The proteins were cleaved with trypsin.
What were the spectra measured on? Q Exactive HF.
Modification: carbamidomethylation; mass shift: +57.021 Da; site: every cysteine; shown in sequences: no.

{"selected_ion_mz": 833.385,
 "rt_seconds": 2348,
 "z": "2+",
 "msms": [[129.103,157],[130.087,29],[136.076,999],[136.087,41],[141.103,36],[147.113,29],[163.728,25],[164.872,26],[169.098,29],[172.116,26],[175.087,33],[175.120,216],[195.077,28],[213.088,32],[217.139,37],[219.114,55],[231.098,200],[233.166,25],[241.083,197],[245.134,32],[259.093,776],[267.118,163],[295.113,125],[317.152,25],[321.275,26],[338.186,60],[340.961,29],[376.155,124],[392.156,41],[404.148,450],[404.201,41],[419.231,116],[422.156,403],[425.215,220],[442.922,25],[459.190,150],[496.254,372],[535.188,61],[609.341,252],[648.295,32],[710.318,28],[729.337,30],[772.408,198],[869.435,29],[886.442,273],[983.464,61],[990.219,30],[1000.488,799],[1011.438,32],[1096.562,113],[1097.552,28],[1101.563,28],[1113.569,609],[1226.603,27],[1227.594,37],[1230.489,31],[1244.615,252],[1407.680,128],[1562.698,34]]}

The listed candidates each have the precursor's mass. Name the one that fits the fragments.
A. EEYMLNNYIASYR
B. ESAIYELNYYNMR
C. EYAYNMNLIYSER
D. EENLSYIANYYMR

Pick A, EEYMLNNYIASYR. Series b and y, matched ions: 13 for A, 1 for B, 1 for C and 3 for D.

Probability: 99%
Interpreted peaks:
- Imm-Y, 136.076
- y1, 175.120
- int ML-CO, 217.139
- a2, 231.098
- b2-H2O, 241.083
- int ML, 245.134
- b2, 259.093
- int YM-CO, 267.118
- int YM, 295.113
- y2, 338.186
- int NNY, 392.156
- b3-H2O, 404.148
- b3, 422.156
- y3, 425.215
- y4, 496.254
- b4-H2O, 535.188
- y5, 609.341
- y6, 772.408
- y7, 886.442
- y8-NH3, 983.464
- y8, 1000.488
- y9-NH3, 1096.562
- y9, 1113.569
- y10-H2O, 1226.603
- y10-NH3, 1227.594
- y10, 1244.615
- y11, 1407.680